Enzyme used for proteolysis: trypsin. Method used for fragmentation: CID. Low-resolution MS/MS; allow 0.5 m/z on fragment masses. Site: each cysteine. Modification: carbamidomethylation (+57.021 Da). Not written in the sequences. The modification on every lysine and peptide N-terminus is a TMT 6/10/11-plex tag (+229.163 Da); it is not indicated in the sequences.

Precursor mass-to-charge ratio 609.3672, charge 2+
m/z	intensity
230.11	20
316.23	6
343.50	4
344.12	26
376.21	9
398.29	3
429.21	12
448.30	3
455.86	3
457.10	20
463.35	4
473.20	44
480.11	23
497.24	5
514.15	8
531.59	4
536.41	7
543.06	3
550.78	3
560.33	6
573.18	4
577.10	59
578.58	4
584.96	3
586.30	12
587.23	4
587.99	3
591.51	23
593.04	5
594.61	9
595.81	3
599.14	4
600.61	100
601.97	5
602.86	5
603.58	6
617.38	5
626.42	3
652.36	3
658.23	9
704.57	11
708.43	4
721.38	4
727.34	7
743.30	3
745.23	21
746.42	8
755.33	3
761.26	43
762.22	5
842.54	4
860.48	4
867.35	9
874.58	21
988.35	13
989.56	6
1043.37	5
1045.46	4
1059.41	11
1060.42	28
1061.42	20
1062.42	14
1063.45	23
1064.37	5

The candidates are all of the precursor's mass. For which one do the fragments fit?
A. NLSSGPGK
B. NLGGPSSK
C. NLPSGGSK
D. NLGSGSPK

(D)

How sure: near certain, 99%
What each peak is:
316.23	a(1)
344.12	b(1)
376.21	y(1)
429.21	a(2)
457.10	b(2)
473.20	y(2)
497.24	b(3)-NH3
514.15	b(3)
560.33	y(3)
600.61	precursor-H2O 2+
617.38	y(4)
658.23	b(5)
727.34	b(6)-H2O
743.30	y(6)-H2O
745.23	b(6)
746.42	b(6) isotope
761.26	y(6)
762.22	y(6) isotope
842.54	b(7)
874.58	y(7)